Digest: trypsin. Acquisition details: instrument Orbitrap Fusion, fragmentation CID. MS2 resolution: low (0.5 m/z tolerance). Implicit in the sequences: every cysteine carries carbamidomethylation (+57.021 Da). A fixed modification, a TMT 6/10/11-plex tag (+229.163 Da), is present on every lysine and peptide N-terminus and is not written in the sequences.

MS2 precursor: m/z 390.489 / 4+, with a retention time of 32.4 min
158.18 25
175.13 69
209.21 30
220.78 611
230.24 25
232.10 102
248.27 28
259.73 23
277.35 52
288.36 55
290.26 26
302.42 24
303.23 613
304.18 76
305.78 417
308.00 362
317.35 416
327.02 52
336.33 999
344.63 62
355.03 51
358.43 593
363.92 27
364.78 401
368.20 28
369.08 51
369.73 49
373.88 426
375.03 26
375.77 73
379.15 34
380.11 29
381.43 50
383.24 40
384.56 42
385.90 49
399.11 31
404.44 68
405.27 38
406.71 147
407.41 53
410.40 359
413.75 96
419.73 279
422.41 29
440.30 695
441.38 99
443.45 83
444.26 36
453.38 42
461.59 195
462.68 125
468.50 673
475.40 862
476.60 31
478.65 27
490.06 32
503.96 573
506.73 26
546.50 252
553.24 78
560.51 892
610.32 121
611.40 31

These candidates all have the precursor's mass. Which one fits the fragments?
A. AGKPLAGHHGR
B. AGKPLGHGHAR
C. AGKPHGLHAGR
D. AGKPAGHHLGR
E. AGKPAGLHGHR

C, sequence AGKPHGLHAGR. b and y ions matched: 11 for A, 11 for B, 21 for C, 9 for D and 8 for E.

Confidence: confident, 99%
Peak assignments: 560.51 b7^2+, 475.40 b5^2+, 440.30 y4, 303.23 y3, 220.78 y4^2+, 358.43 b3^2+ or b2, 503.96 b6^2+, 305.78 y6^2+, 317.35 b5^3+, 419.73 b8^3+, 406.71 b4^2+, 610.32 y6, 232.10 y2, 441.38 y4 13C, 443.45 b9^3+, 175.13 y1, 611.40 y6 13C